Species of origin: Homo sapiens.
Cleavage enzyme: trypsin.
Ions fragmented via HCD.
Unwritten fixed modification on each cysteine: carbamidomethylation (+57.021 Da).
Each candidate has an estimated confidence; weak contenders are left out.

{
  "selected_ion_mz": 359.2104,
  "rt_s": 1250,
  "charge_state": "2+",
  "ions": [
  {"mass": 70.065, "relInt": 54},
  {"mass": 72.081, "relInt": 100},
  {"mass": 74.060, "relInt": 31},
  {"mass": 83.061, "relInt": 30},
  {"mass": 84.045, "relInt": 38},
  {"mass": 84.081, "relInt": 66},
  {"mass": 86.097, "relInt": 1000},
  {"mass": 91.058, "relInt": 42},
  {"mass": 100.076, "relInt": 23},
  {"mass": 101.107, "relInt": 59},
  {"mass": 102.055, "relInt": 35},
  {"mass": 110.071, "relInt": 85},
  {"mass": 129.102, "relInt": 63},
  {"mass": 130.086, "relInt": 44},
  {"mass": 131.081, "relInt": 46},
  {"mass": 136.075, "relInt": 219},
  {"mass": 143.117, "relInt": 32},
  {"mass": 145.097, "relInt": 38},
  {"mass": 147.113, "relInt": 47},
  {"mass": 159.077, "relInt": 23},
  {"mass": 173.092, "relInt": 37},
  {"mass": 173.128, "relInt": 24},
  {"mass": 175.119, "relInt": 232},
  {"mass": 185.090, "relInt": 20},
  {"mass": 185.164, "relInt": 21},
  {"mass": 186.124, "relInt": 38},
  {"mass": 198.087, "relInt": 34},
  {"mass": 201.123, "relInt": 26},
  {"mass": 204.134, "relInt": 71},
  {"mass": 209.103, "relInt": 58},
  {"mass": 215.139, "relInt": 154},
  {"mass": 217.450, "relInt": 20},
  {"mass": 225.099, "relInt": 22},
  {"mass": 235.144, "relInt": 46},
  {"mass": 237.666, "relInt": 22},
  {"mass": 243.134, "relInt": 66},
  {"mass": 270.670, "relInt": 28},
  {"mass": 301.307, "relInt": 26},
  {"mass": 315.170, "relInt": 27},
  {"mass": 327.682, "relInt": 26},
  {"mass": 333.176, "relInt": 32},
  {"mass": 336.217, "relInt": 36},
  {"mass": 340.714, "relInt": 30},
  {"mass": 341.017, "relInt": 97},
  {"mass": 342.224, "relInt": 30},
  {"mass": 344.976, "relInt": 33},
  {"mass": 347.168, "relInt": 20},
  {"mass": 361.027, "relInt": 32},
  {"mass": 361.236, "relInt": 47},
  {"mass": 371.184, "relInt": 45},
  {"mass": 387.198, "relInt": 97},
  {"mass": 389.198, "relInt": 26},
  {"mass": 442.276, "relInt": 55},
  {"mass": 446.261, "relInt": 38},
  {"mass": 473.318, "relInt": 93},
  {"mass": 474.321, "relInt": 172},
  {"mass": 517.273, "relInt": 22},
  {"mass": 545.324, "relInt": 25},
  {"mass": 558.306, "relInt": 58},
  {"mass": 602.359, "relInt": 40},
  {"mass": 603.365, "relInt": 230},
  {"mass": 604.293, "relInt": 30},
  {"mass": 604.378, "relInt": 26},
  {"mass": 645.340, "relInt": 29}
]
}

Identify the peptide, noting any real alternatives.
ATVIEGK (prob. 0.95)

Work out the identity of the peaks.
y1 at 147.113; y2 at 204.134; y3 at 333.176; y4 at 446.261; y5 at 545.324; b2 at 173.092; y1-H2O at 129.102; y1-NH3 at 130.086; y2-H2O at 186.124; a2 at 145.097; imm(V) at 72.081; imm(T) at 74.060; imm(E-H2O) at 84.045; imm(K-NH3) at 84.081; imm(L/I) at 86.097; imm(K) at 101.107; imm(E) at 102.055

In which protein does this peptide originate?
Calsyntenin-1 (CLSTN1, O94985), residues 171 to 177.